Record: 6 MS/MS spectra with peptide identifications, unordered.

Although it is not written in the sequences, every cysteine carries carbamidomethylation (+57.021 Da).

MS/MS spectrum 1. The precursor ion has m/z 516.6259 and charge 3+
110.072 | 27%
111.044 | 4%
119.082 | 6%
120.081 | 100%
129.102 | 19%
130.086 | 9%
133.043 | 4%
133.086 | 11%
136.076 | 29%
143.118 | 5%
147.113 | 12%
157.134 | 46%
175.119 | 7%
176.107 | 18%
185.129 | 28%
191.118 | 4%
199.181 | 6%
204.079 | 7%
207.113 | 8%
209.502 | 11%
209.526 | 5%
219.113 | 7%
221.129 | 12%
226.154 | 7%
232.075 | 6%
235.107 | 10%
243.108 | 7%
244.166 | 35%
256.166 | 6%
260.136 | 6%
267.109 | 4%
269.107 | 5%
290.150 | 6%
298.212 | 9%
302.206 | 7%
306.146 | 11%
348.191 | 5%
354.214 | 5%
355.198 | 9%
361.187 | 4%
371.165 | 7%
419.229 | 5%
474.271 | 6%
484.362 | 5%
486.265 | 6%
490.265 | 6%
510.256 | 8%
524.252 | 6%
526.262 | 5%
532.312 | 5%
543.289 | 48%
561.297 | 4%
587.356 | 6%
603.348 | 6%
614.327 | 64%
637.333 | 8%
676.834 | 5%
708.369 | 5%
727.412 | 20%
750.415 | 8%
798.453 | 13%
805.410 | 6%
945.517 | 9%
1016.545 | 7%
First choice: ALLAYAFALAGNQPK
Confidence: firm
Next best: nothing close
Modified residues: none
Theoretical neutral mass: 1546.8508 Da
Share of listed intensity explained: 72%
Fragment assignments:
| m/z | ion |
|---|---|
| 147.113 | y1 +K |
| 244.166 | y2 +P |
| 486.265 | y4 +NQ |
| 543.289 | y5 +G |
| 614.327 | y6 +A |
| 727.412 | y7 +L |
| 798.453 | y8 +A |
| 945.517 | y9 +F |
| 1016.545 | y10 +A |
| 185.129 | b2 +AL |
| 298.212 | b3 +L |
| 532.312 | b5 +AY |
| 603.348 | b6 +A |
| 750.415 | b7 +F |
| 129.102 | y1-18 |
| 130.086 | y1-17 |
| 226.154 | y2-18 |
| 354.214 | y3-18 |
| 355.198 | y3-17 |
| 526.262 | y5-17 |
| 157.134 | a2 |
| 191.118 | internal AF-28 |
| 207.113 | internal AY-28 |
| 219.113 | internal AF |
| 235.107 | internal AY |
| 243.108 | internal NQ |
| 256.166 | internal ALA |
| 290.150 | internal AFA |
| 306.146 | internal AYA |
| 348.191 | internal LAY |
| 371.165 | internal AGNQ |
| 419.229 | internal LAYA |
| 120.081 | imm F |
| 136.076 | imm Y |

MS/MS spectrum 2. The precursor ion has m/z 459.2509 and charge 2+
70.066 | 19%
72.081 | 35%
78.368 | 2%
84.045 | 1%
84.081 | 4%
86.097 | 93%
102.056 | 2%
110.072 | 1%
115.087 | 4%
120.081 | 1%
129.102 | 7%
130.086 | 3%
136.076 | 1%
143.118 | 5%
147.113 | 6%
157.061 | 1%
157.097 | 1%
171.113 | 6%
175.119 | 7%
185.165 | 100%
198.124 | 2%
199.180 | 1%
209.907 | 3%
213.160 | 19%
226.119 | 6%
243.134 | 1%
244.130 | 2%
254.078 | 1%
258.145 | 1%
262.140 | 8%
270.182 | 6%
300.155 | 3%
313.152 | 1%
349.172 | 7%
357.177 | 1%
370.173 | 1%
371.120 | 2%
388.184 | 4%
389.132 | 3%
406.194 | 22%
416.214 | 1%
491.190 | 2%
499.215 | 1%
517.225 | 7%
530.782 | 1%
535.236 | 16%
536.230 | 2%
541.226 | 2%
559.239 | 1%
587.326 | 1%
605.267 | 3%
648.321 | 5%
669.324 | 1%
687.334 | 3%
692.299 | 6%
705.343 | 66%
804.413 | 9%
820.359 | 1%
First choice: LVGLEGSDK
Confidence: firm
Next best: nothing close
Modified residues: none
Theoretical neutral mass: 916.4866 Da
Share of listed intensity explained: 85%
Fragment assignments:
| m/z | ion |
|---|---|
| 147.113 | y1 +K |
| 262.140 | y2 +D |
| 349.172 | y3 +S |
| 406.194 | y4 +G |
| 535.236 | y5 +E |
| 648.321 | y6 +L |
| 705.343 | y7 +G |
| 804.413 | y8 +V |
| 213.160 | b2 +LV |
| 270.182 | b3 +G |
| 129.102 | y1-18 |
| 130.086 | y1-17 |
| 244.130 | y2-18 |
| 388.184 | y4-18 |
| 517.225 | y5-18 |
| 687.334 | y7-18 |
| 185.165 | a2 |
| 143.118 | internal GL-28 |
| 157.097 | internal VG |
| 171.113 | internal GL |
| 243.134 | internal LE |
| 300.155 | internal GLE |
| 357.177 | internal GLEG |
| 389.132 | internal EGSD |
| 72.081 | imm V |
| 84.045 | imm E-18 |
| 84.081 | imm K-17 |
| 86.097 | imm L/I |
| 102.056 | imm E |

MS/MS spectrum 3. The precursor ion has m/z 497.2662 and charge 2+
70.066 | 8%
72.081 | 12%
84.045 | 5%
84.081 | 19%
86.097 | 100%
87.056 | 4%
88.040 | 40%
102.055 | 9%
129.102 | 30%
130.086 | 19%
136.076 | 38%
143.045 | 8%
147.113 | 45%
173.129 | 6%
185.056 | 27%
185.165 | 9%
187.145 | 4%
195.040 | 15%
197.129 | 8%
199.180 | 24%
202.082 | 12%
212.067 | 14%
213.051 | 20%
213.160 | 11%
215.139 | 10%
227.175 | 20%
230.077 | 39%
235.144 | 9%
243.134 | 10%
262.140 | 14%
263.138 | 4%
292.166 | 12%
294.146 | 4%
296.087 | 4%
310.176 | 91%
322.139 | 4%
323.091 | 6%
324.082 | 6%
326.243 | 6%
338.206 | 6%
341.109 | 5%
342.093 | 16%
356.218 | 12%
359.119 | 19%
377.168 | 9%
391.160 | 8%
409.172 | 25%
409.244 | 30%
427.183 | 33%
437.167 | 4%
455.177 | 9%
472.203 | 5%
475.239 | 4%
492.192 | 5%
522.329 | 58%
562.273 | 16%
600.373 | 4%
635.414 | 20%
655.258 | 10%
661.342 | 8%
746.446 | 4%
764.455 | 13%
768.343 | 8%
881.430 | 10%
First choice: DNEILVYK
Confidence: firm
Next best: nothing close
Modified residues: none
Theoretical neutral mass: 992.5179 Da
Share of listed intensity explained: 76%
Fragment assignments:
| m/z | ion |
|---|---|
| 147.113 | y1 +K |
| 310.176 | y2 +Y |
| 409.244 | y3 +V |
| 522.329 | y4 +L |
| 635.414 | y5 +I |
| 764.455 | y6 +E |
| 230.077 | b2 +DN |
| 359.119 | b3 +E |
| 472.203 | b4 +I |
| 129.102 | y1-18 |
| 130.086 | y1-17 |
| 292.166 | y2-18 |
| 746.446 | y6-18 |
| 212.067 | b2-18 |
| 213.051 | b2-17 |
| 341.109 | b3-18 |
| 342.093 | b3-17 |
| 455.177 | b4-17 |
| 88.040 | a1 |
| 202.082 | a2 |
| 185.165 | internal LV-28 |
| 199.180 | internal IL-28 |
| 213.160 | internal LV |
| 215.139 | internal EI-28 |
| 227.175 | internal IL |
| 235.144 | internal VY-28 |
| 243.134 | internal EI |
| 263.138 | internal VY |
| 326.243 | internal ILV |
| 338.206 | internal EIL-18 |
| 356.218 | internal EIL |
| 72.081 | imm V |
| 84.045 | imm E-18 |
| 84.081 | imm K-17 |
| 86.097 | imm L/I |
| 87.056 | imm N |
| 102.055 | imm E |
| 136.076 | imm Y |
Probable co-eluting peptide: IGYVSGWGR (2+), giving y4 475.239, y5 562.273, y6 661.342, y8 881.430

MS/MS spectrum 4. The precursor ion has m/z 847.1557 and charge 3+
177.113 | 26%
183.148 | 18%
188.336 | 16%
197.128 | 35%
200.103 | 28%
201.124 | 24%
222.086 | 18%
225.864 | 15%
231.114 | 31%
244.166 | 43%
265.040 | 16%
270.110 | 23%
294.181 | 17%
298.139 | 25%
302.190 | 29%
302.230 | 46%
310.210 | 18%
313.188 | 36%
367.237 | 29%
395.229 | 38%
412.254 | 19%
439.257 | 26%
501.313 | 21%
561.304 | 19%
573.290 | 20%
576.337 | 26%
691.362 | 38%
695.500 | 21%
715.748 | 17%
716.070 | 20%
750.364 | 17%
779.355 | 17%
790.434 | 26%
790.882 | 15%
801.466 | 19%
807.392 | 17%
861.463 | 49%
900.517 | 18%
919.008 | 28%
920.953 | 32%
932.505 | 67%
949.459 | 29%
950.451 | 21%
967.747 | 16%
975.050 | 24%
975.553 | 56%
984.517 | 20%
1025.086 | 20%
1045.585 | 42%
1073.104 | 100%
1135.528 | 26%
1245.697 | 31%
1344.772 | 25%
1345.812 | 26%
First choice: [Gln->pyro-Glu]-QGLLPVLESFKVSLLAAVDEATKK
Confidence: good
Next best: nothing close
Modified residues: cyclisation to pyroglutamate on the N-terminus
Theoretical neutral mass: 2538.4309 Da
Share of listed intensity explained: 37%
Fragment assignments:
| m/z | ion |
|---|---|
| 576.337 | y5 |
| 691.362 | y6 +D |
| 790.434 | y7 +V |
| 861.463 | y8 +A |
| 932.505 | y9 +A |
| 1045.585 | y10 +L |
| 1245.697 | y12 +SL |
| 1344.772 | y13 +V |
| 975.050 | y18^2 |
| 1073.104 | y20^2 +PV |
| 395.229 | b4 |
| 801.466 | y15-18^2 |
| 367.237 | a4 |
| 310.210 | internal LPV |
| 439.257 | internal PVLE |

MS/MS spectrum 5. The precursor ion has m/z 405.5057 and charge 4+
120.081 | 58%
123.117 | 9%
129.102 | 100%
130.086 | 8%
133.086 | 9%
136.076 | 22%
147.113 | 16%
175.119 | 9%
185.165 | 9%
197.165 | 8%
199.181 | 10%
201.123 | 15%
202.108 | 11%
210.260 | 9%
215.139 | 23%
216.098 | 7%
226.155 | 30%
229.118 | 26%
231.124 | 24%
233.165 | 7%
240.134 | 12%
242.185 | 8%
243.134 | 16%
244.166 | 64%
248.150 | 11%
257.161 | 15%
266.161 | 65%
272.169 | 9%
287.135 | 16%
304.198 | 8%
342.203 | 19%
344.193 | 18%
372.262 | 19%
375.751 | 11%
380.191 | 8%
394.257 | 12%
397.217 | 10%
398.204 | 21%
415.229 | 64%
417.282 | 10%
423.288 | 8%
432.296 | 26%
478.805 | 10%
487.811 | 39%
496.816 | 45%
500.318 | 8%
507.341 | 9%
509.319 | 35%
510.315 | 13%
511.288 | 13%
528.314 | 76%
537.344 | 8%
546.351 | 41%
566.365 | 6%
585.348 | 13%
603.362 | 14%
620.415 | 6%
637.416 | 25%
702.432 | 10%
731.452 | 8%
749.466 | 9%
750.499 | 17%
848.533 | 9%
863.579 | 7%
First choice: KQSALVELLKHKPK
Confidence: firm
Next best: nothing close
Modified residues: none
Theoretical neutral mass: 1617.9930 Da
Share of listed intensity explained: 78%
Fragment assignments:
| m/z | ion |
|---|---|
| 147.113 | y1 +K |
| 244.166 | y2 +P |
| 372.262 | y3 +K |
| 509.319 | y4 +H |
| 637.416 | y5 +K |
| 750.499 | y6 +L |
| 375.751 | y6^2 |
| 863.579 | y7 +L |
| 432.296 | y7^2 |
| 496.816 | y8^2 +E |
| 546.351 | y9^2 +V |
| 257.161 | b2 +KQ |
| 344.193 | b3 +S |
| 415.229 | b4 +A |
| 528.314 | b5 +L |
| 129.102 | y1-18 |
| 130.086 | y1-17 |
| 226.155 | y2-18 |
| 487.811 | y8-18^2 |
| 537.344 | y9-18^2 |
| 240.134 | b2-17 |
| 120.081 | b2-18^2 |
| 397.217 | b4-18 |
| 398.204 | b4-17 |
| 511.288 | b5-17 |
| 500.318 | a5 |
| 201.123 | internal VE-28 |
| 215.139 | internal EL-28 |
| 216.098 | internal QS |
| 229.118 | internal VE |
| 242.185 | internal LK |
| 243.134 | internal EL |
| 266.161 | internal KH |
| 287.135 | internal QSA |
| 342.203 | internal LVE |
| 394.257 | internal KHK |
| 507.341 | internal LKHK |

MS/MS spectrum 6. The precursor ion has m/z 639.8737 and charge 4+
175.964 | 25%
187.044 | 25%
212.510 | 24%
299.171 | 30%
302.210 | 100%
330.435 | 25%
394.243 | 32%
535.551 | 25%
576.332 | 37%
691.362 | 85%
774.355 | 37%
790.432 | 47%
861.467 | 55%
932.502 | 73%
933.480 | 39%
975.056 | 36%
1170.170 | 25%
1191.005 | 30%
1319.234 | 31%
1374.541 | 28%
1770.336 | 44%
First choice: QGLLPVLESFKVSLLAAVDEATKK
Confidence: good
Next best: nothing close
Modified residues: none
Theoretical neutral mass: 2555.4574 Da
Share of listed intensity explained: 46%
Fragment assignments:
| m/z | ion |
|---|---|
| 576.332 | y5 |
| 691.362 | y6 +D |
| 790.432 | y7 +V |
| 861.467 | y8 +A |
| 932.502 | y9 +A |
| 975.056 | y18^2 |
| 299.171 | b3 +QGL |
| 394.243 | b4-18 |

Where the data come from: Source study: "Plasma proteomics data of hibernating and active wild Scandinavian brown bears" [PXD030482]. The biological source of the sample is Ursus arctos arctos. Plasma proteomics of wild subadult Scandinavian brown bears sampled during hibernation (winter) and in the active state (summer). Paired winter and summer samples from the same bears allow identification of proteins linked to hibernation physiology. Proteins were digested with trypsin. MS2 spectra: HCD, acquired on Q Exactive HF.